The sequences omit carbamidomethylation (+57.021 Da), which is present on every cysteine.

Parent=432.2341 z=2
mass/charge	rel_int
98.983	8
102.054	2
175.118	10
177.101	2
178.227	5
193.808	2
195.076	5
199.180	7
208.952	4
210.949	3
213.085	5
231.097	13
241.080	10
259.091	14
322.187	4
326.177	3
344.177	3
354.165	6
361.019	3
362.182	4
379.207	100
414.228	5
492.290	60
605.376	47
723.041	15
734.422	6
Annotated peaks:
- 102.05: a1
- 175.12: y1
- 231.10: a2
- 241.08: b2-H2O
- 259.09: b2
- 322.19: y2
- 344.18: a3
- 354.17: b3-H2O
- 362.18: y3-NH3
- 379.21: y3
- 492.29: y4
- 605.38: y5
- 734.42: y6
Candidate: EELIGFR, 99%
Modifications: none; Calculated mass: 862.4549 Da; Explained intensity: 81%; Protein: Sorting nexin 6, isoform B (Snx6, M9NDI3); Position in protein: 409-415; Observed mass: 862.454 Da; Residues the ladder does not order: none

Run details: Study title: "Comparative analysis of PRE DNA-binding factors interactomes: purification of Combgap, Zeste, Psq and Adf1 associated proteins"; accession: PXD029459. Sample species: Drosophila melanogaster. S2 nuclear extract immunoprecipitated with antibody-coupled protein A Sepharose, SDS elution, TCA precipitation, SDC reduction/alkylation, trypsin digestion, SDB-RPS StageTip cleanup; nanoLC C18 reverse phase, Orbitrap Fusion Lumos, DDA with HCD. Experimental condition: strain: S2 cells; material: nuclear extract; extract: immunoprecipitation eluate. Digestion enzyme: trypsin. MS used: Orbitrap Fusion Lumos.